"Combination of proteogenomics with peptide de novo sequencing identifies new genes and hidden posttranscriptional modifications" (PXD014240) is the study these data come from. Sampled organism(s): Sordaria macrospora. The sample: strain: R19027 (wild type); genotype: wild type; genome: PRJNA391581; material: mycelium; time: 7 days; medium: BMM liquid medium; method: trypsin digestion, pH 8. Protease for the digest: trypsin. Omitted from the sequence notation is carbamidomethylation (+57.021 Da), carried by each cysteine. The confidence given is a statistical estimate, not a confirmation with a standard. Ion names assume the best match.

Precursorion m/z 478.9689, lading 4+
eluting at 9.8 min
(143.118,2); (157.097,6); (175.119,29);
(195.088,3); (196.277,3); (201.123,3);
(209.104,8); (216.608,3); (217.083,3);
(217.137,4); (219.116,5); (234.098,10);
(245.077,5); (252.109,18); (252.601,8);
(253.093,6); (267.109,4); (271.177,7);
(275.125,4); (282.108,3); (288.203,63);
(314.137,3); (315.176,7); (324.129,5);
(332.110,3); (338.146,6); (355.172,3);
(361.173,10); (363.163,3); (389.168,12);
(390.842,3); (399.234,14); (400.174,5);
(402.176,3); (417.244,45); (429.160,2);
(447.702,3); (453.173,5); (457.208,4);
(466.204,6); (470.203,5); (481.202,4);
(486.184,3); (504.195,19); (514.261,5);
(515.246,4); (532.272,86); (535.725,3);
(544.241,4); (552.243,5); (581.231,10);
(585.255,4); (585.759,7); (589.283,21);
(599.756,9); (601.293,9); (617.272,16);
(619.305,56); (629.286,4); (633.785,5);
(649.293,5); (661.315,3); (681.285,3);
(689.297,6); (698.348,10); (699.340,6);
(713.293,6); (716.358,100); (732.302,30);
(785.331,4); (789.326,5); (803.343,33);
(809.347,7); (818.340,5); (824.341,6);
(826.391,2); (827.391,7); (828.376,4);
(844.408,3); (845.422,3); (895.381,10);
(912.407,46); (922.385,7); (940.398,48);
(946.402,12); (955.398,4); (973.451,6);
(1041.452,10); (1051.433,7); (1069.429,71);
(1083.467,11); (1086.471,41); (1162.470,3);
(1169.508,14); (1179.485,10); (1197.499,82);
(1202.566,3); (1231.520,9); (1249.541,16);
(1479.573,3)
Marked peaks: 175.12 [y1+]; 195.09 [b4++]; 209.10 [internal AH]; 217.08 [internal DE-CO]; 234.10 [b3-H2O+]; 245.08 [internal DE]; 252.11 [b3+]; 252.60 [b5++]; 253.09 [internal HD]; 267.11 [internal HE]; 271.18 [y2-NH3+]; 275.13 [internal HH]; 288.20 [y2+]; 314.14 [b9+++]; 324.13 [internal DAH]; 332.11 [internal SDE]; 338.15 [internal AHE]; 361.17 [a4+]; 389.17 [b4+]; 399.23 [y3-H2O+]; 402.18 [b8++]; 417.24 [y3+]; 429.16 [internal PSDE]; 453.17 [internal DAHE]; 466.20 [internal AHEQ]; 481.20 [internal HDLD]; 486.18 [b5-H2O+]; 504.20 [b5+]; 514.26 [y4-H2O+]; 515.25 [y4-NH3+]; 532.27 [y4+]; 589.28 [a6+]; 601.29 [y5-H2O+]; 617.27 [b6+]; 619.31 [y5+]; 698.35 [y6-H2O+]; 699.34 [y6-NH3+]; 716.36 [y6+]; 732.30 [b7+]; 785.33 [b8-H2O+]; 803.34 [b8+]; 826.39 [y7-H2O+]; 827.39 [y7-NH3+]; 844.41 [y7+]; 912.41 [a9+]; 922.39 [b9-H2O+]; 940.40 [b9+]; 973.45 [y8+]; 1041.45 [a10+]; 1051.43 [b10-H2O+]; 1069.43 [b10+]; 1169.51 [a11+]; 1179.49 [b11-H2O+]; 1197.50 [b11+]; 1479.57 [b14-NH3+]
Interpretation: GGHHDLDAHEQPSDELR (confident)
Elemental formula: C78H117N27O30
Theoretical neutral mass: 1911.8460 Da
Precursor mass error: +0.3 ppm
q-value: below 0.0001
Organism: Sordaria macrospora
Measured neutral mass: 1911.846 Da
Residues whose order the peaks leave open: G1-H3